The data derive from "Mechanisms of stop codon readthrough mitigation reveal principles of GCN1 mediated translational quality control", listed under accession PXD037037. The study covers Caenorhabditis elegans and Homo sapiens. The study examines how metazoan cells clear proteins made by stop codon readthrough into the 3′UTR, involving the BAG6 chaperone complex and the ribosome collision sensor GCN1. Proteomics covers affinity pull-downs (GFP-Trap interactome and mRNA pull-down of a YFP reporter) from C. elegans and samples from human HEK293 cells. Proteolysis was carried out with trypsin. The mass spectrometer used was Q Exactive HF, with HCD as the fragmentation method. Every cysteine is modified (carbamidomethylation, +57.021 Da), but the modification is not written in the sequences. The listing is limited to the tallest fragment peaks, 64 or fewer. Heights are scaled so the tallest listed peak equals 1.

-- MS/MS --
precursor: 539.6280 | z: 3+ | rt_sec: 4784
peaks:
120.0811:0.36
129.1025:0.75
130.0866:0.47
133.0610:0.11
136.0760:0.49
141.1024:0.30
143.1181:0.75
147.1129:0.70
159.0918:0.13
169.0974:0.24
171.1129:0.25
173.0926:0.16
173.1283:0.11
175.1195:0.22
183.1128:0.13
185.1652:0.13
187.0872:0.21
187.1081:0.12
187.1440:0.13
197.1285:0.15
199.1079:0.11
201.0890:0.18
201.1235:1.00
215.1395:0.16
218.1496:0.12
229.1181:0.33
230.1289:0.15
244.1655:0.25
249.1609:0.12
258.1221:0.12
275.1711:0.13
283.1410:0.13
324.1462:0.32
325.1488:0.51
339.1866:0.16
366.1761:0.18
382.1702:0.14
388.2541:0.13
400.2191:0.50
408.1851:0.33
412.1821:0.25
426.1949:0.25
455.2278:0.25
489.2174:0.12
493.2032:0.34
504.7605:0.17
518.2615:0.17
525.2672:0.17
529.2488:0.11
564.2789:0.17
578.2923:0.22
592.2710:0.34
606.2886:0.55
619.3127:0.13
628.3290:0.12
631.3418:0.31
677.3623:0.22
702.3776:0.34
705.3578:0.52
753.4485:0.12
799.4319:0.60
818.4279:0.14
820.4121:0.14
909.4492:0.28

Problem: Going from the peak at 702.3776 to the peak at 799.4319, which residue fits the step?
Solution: The gap equals 97.0543 and corresponds to proline (P), which has a residue mass of 97.0528.

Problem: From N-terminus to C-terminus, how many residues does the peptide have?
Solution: The peptide is 15 residues long.

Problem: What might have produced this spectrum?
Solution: {"LPEEHVIPAGGELQK": "confident, 99%"}

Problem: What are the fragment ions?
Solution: {"y1-H2O": 129.10, "y1-NH3": 130.09, "y1": 147.11, "y2": 275.17, "internal-PAGG": 283.14, "internal-EHV": 366.18, "y3": 388.25, "y8 2+": 400.22, "internal-PAGGE": 412.18, "internal-PEEH": 493.20, "internal-PAGGEL": 525.27, "a5": 578.29, "internal-PEEHV": 592.27, "b5": 606.29, "y6": 631.34, "a6": 677.36, "y7": 702.38, "b6": 705.36, "y8": 799.43}

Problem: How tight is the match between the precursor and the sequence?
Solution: The theoretical m/z is 539.6263, which gives an error of +3.2 ppm.